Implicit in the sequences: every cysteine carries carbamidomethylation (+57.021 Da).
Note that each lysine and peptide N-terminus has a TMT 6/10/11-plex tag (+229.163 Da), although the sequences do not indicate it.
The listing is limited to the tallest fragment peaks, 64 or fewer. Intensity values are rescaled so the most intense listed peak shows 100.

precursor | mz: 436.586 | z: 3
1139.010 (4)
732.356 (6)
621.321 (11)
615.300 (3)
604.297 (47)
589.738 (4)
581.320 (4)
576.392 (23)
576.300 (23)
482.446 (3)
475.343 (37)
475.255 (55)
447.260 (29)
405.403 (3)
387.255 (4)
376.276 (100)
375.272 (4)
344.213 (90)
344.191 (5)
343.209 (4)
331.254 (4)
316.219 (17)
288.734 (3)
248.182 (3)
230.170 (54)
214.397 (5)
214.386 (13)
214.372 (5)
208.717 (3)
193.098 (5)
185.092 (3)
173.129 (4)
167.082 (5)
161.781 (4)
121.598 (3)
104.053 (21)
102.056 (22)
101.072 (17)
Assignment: NMEQTVK (0.99)
Modifications: only the fixed ones; Calculated mass: 1306.7321 Da; Share of listed intensity explained: 83%; Bonds covered: 6 of 6; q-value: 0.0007; Neutral mass: 1306.736 Da; Stretches of unproven order: none
Fragment matches:
  376.276 y1
  344.213 b1
  475.255 b2
  230.170 cleaved tag
  604.297 b3
  475.343 y2
  447.260 a2
  576.300 a3
  576.392 y3
  102.056 imm E
  104.053 imm M
  101.072 imm Q
  316.219 a1
  732.356 b4

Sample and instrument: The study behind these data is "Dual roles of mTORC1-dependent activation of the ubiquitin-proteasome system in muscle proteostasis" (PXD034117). Taxon: Mus musculus. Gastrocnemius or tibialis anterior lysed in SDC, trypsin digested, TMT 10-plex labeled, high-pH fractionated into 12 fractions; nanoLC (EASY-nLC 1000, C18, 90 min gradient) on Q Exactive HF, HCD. Conditions of this sample: material: skeletal muscle. Protease used: trypsin. Instrument | Q Exactive HF.